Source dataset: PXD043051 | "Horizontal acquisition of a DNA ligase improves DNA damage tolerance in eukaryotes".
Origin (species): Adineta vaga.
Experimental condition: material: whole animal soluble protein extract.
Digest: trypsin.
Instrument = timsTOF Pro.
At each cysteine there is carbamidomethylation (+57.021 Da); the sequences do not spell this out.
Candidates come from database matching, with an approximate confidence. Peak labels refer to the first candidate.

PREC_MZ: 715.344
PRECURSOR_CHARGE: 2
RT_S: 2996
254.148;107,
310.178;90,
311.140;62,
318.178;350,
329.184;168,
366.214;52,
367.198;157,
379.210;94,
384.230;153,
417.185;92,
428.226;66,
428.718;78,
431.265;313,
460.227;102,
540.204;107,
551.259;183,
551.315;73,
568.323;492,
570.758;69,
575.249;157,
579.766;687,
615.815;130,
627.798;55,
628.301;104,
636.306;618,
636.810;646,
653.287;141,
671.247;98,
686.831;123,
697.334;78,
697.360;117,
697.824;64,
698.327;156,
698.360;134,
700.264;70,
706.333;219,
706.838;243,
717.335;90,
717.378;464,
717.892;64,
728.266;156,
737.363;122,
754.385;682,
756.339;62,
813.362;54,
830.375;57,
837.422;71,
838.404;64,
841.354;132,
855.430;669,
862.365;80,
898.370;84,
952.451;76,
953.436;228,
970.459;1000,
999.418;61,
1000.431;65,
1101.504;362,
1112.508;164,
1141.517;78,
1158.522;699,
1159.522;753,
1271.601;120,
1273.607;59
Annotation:
970.459  y9
1159.522  y11 M+1
1158.522  y11
579.766  y11^2
754.385  y7
855.430  y8
636.810  y12^2 M+1
636.306  y12^2
568.323  y5
1101.504  y10
318.178  y3
431.265  y4
706.838  precursor-NH3^2
953.436  y9-NH3
706.333  precursor-H2O^2
551.259  y10^2
329.184  b4
1112.508  b11
575.249  b6
686.831  y13^2
737.363  y7-NH3
1271.601  y12
697.360  y6
254.148  b3-H2O
460.227  b5
862.365  b9
952.451  y9-H2O
837.422  y8-H2O
570.758  y11-H2O^2
428.226  y8^2
838.404  y8-NH3
999.418  b10
627.798  y12-NH3^2
Peptide candidates:
#1 GTLGMDTGEHLGNK [confident, 99%]
Elemental formula: C58H96N18O22S
Monoisotopic mass: 1428.6667 Da
Backbone bonds with an ion: 11 of 13
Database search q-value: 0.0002
Measured neutral mass: 1428.673 Da
Peptide ends: one end was not made by the enzyme
Order not fixed by the main ion series: G12-K14